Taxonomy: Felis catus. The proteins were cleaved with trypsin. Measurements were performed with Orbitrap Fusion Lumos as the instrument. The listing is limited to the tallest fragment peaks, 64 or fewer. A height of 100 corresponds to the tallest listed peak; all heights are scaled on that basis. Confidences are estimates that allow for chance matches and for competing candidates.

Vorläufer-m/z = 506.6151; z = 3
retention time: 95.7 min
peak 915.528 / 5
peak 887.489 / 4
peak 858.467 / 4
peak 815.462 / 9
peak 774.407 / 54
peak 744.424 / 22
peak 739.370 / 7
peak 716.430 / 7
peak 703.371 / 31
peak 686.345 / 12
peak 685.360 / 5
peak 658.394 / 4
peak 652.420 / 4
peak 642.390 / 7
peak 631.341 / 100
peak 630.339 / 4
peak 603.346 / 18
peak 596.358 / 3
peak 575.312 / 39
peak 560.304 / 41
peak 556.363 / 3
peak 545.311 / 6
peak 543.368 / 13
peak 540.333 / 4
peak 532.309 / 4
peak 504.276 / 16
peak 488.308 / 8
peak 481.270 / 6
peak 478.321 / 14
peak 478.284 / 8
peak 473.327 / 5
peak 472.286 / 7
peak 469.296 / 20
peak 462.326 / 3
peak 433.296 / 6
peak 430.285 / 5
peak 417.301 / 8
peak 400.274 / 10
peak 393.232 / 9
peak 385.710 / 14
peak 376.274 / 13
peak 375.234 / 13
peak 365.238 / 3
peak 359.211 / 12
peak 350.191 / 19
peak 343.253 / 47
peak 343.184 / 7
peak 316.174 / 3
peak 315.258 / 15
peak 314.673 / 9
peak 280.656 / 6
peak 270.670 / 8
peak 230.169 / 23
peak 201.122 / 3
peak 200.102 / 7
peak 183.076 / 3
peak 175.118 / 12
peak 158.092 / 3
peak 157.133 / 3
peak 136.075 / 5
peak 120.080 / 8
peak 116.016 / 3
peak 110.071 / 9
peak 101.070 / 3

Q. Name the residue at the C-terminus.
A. Arginine [R].

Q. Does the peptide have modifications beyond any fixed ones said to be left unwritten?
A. Yes, this peptide has a TMT 6/10/11-plex tag on the N-terminus and carbamidomethylation on C3.

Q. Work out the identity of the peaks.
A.
175.118,y1+
375.234,y3+
504.276,y4+
575.312,y5+
703.371,y6+
774.407,y7+
887.489,y8+
400.274,b2+
560.304,b3+
631.341,b4+
744.424,b5+
815.462,b6+
158.092,y1-NH3+
685.360,y6-H2O+
686.345,y6-NH3+
343.184,y6-H2O++
532.309,a3+
603.346,a4+
716.430,a5+
200.102,AQ internal
201.122,SL internal
101.070,imm Q
230.169,tag ion

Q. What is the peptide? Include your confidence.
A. [TMT6plex]-GLC[Carbamidomethyl]AIAQAESLR, very strong, 98%